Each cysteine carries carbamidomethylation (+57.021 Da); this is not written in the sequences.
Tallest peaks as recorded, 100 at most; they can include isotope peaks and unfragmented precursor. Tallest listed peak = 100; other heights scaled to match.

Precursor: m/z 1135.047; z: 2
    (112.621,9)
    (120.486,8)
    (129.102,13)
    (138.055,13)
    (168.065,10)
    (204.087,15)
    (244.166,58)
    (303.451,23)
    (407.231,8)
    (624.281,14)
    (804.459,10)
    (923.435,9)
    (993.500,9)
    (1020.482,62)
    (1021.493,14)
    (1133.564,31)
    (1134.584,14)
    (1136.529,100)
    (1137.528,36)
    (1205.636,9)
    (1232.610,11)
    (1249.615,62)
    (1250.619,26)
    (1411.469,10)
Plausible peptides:
1. RNPSGHCLVDLPGLEGCYPK (highly likely)
Mods: only the fixed ones | Chemical formula: C97H153N29O30S2 | Bonds covered: 5 of 19 | Taxon: Homo sapiens | Order not shown by the fragments: R1-L11, G13-E15, G16-C17, P19-K20
Peak identities: 129.102 y1-H2O, 244.166 y2, 407.231 y3, 624.281 y5, 923.435 y8, 1020.482 y9, 1021.493 y9 13C, 1249.615 b11, 1250.619 b11 13C

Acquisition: Sample origin: Homo sapiens. The sample: material: sputum. The digest was prepared with trypsin. The experiment used Q Exactive HF as its mass spectrometer.